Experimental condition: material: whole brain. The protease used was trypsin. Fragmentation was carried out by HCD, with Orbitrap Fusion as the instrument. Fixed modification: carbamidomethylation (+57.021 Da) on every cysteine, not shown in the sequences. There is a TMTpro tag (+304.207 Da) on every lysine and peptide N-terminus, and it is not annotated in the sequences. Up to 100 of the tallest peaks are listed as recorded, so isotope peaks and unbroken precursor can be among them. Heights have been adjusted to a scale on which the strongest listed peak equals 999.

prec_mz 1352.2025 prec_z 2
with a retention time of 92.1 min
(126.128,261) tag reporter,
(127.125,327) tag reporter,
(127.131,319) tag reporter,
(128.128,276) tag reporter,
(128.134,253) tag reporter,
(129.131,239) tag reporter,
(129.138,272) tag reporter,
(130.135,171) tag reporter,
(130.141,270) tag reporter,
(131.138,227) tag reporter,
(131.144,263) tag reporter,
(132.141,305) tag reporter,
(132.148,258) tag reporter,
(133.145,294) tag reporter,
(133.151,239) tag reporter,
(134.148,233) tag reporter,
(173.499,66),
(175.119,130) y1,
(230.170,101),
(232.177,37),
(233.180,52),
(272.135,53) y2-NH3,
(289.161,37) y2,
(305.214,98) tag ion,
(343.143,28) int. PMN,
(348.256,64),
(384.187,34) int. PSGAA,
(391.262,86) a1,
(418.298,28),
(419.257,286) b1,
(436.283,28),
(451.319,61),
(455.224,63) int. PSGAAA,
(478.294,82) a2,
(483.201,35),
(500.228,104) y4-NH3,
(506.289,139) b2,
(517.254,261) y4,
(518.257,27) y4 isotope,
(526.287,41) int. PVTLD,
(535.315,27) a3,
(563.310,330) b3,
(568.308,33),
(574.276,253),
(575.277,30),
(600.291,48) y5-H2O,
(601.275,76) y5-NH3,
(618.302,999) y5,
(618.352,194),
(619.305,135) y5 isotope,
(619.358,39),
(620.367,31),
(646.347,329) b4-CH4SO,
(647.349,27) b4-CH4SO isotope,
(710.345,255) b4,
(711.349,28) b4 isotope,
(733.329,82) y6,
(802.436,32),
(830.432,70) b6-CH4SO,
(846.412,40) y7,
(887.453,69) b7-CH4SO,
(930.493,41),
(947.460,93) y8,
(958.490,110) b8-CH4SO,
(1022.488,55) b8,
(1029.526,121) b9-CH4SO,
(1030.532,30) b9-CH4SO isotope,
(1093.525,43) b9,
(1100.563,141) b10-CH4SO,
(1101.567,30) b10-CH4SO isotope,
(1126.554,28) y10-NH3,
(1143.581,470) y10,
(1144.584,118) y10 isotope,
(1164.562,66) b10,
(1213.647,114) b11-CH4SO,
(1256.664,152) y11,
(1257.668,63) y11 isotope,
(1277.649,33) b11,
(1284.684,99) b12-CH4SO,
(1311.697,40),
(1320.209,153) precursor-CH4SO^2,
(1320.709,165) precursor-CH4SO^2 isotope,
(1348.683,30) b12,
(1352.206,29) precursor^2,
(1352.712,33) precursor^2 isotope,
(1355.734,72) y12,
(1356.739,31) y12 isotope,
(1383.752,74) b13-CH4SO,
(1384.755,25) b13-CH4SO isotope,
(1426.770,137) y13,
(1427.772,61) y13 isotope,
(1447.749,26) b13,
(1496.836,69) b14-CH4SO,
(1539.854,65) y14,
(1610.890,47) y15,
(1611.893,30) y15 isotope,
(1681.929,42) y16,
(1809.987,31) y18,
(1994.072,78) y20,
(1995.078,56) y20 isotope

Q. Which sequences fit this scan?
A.
1. NSGM[+15.9949]PSGAAAIAVLPVTLDTPMNR [99%]

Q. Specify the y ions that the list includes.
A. y1, y2, y4, y5, y6, y7, y8, y10, y11, y12, y13, y14, y15, y16, y18 and y20.

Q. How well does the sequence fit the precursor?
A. The theoretical value, m/z 1352.2101, yields a relative error of -5.6 ppm.

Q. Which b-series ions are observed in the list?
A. b1, b2, b3, b4, b8, b9, b10, b11, b12 and b13.